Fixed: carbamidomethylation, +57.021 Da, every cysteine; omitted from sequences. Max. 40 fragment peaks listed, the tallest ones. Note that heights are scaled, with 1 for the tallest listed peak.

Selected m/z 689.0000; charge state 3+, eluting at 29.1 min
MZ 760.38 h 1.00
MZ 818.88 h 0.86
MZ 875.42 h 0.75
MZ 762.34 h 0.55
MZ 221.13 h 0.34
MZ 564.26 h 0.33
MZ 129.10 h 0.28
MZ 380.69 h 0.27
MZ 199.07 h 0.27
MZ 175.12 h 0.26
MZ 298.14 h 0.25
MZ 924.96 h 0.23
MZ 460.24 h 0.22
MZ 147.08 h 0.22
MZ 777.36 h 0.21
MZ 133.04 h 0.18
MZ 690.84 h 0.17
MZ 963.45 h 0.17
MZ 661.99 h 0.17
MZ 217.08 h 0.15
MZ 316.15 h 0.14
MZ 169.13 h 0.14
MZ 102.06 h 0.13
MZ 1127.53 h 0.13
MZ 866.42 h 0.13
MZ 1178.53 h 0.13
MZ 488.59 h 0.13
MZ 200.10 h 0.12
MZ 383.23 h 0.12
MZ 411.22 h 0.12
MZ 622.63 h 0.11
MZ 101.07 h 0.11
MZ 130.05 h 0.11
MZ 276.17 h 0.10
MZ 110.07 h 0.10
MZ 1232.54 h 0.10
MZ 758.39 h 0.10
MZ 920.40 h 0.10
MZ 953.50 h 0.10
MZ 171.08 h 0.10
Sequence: ESVIISRGESSCPVCQTR
Probability correct: 0.99
Mods: only the fixed ones; Theoretical neutral mass: 2063.9728 Da; Precursor error: +2.6 ppm; Cleavages seen: 9 of 17; Measured neutral mass: 2063.978 Da; Residues whose order the peaks leave open: E1-S2, S6-S11, P13-V14, C15-Q16
Annotation: 760.38 [y6+]; 818.88 [y14++]; 875.42 [y15++]; 762.34 [y13++]; 564.26 [y4+]; 380.69 [y6++]; 199.07 [b2-H2O+]; 175.12 [y1+]; 298.14 [b3-H2O+]; 924.96 [y16++]; 133.04 [imm(C(cam))]; 217.08 [b2+]; 316.15 [b3+]; 102.06 [a1+]; 866.42 [y15-H2O++]; 411.22 [b4-H2O+]; 101.07 [imm(Q)]; 276.17 [y2+]; 920.40 [y7+]; 953.50 [b9-H2O+]

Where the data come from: Source organism: Homo sapiens. Sample conditions: material: peripheral blood mononuclear cells; treatment: inflammatory stimulation plus dexamethasone; extract: nuclear proteins; method: Q Exactive LC-MS/MS. Digestion: trypsin. The data were collected using HCD fragmentation.